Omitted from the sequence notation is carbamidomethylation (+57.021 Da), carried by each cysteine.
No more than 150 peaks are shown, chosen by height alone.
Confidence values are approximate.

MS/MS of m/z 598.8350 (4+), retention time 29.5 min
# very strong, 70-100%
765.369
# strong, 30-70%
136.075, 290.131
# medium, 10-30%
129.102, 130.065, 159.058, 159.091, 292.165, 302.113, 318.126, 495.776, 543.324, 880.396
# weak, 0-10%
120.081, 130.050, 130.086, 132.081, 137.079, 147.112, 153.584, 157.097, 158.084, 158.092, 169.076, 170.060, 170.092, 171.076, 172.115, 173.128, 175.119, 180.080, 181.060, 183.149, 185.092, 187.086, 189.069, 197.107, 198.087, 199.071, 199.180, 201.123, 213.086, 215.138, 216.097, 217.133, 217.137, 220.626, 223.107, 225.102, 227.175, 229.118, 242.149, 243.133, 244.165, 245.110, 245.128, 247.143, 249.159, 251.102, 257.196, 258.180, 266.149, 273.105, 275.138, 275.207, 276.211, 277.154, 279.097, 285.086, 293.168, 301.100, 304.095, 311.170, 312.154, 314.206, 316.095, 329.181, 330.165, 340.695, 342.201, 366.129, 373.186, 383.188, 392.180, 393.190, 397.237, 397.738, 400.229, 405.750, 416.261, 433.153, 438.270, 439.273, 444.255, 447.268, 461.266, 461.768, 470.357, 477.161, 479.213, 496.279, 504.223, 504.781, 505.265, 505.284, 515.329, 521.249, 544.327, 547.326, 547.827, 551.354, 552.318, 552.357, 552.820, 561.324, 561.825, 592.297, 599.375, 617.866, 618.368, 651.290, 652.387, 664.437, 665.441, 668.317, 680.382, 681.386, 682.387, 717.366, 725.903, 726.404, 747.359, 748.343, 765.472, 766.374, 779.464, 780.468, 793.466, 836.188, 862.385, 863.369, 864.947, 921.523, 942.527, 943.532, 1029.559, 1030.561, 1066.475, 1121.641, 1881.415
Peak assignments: y1-H2O = 129.102 | y1-NH3 = 130.086 | Y immonium = 136.075 | Y immonium M+1 = 137.079 | y1 = 147.112 | y2-H2O = 257.196 | y2-NH3 = 258.180 | y2 = 275.207 | y2 M+1 = 276.211 | int(LQS-H2O) = 311.170 | int(LES-H2O) = 312.154 | int(SLL) = 314.206 | int(LQS) = 329.181 | int(LES) = 330.165 | b6++ = 340.695 | int(DLL) = 342.201 | int(SYD) = 366.129 | int(YDL) = 392.180 | b7++ = 397.237 | b7++ M+1 = 397.738 | a4 = 416.261 | y3 = 438.270 | y3 M+1 = 439.273 | b4 = 444.255 | b8++ = 461.266 | b8++ M+1 = 461.768 | int(SYDL) = 479.213 | b9-H2O++ = 495.776 | b9-H2O++ M+1 = 496.279 | b9++ = 504.781 | int(YDLL) = 505.265 | b9++ M+1 = 505.284 | a5 = 515.329 | b5 = 543.324 | b5 M+1 = 544.327 | y4 = 551.354 | b10-H2O++ = 552.318 | y4 M+1 = 552.357 | b10-H2O++ M+1 = 552.820 | b10++ = 561.324 | b10++ M+1 = 561.825 | b11++ = 617.866 | b11++ M+1 = 618.368 | a6 = 652.387 | y5 = 664.437 | y5 M+1 = 665.441 | b6 = 680.382 | b6 M+1 = 681.386 | b12++ = 682.387 | b13++ = 725.903 | b13++ M+1 = 726.404 | a7 = 765.472 | y6 = 779.464 | y6 M+1 = 780.468 | b7 = 793.466 | b15++ = 864.947 | b8 = 921.523 | y7 = 942.527 | y7 M+1 = 943.532 | y8 = 1029.559 | y8 M+1 = 1030.561 | b10 = 1121.641
Possible peptides:
  RSTVVHLQSLLESYDLLYKK, probability 0.99
PTMs: none | Calculated monoisotopic mass: 2391.3162 Da | Mass error: -2.2 ppm | Bonds covered: 16 of 19 | Neutral mass: 2391.311 Da

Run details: Organisms in this study: Candidatus Kuenenia stuttgartensis and Candidatus Brocadia sapporoensis. The proteins had been digested by trypsin. Instrument: Q Exactive; fragmentation: HCD.